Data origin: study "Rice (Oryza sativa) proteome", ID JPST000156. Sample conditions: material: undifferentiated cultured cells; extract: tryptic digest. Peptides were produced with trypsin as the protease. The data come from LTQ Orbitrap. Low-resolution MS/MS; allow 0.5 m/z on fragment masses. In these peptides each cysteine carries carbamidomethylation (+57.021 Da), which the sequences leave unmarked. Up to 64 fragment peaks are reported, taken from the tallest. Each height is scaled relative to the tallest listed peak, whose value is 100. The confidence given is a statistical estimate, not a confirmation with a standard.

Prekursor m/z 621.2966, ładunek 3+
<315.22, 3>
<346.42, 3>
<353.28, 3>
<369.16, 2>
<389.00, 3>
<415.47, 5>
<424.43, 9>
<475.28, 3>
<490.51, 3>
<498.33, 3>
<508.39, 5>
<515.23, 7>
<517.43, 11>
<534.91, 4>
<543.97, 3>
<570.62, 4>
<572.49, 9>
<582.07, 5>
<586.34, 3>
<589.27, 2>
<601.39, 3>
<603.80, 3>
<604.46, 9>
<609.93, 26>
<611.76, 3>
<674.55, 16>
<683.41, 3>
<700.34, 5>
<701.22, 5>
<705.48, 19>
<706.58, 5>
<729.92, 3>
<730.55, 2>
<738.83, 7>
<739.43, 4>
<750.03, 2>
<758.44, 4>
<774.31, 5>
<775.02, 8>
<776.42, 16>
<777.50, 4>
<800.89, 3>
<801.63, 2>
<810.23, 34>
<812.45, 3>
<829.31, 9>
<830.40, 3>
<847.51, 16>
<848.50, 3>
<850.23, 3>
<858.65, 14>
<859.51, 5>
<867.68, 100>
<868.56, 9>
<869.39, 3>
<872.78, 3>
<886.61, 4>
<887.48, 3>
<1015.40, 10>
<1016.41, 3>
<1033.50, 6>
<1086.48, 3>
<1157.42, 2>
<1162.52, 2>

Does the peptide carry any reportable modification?
None to report.

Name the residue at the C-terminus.
K = lysine.

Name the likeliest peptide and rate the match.
KDAAEGQEGEAATEEAKK [confident, 99%]

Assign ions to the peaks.
b3+ 315.22; b4-NH3+ 369.16; y8++ 424.43; y4+ 475.28; b5+ 515.23; y10++ 517.43; y5-H2O+ 586.34; y5+ 604.46; y13++ 674.55; b7+ 700.34; y6+ 705.48; y6+ isotope 706.58; y14++ 738.83; y7-H2O+ 758.44; y7+ 776.42; y7+ isotope 777.50; y16++ 810.23; b8+ 829.31; y8+ 847.51; y8+ isotope 848.50; b17++ or y17-H2O++ 858.65; y17++ 867.68; b10+ 1015.40; b10+ isotope 1016.41; y10+ 1033.50; b11+ 1086.48; b12+ 1157.42; y11+ 1162.52

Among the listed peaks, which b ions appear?
b3, b5, b7, b8, b10, b11 and b12.

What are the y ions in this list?
y4, y5, y6, y7, y8, y10, y11, y13, y14, y16 and y17.

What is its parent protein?
40S ribosomal protein S8 (Os04g0349500, A3ASN4), residues 133 to 150.

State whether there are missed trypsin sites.
2 missed, following K1 and K17.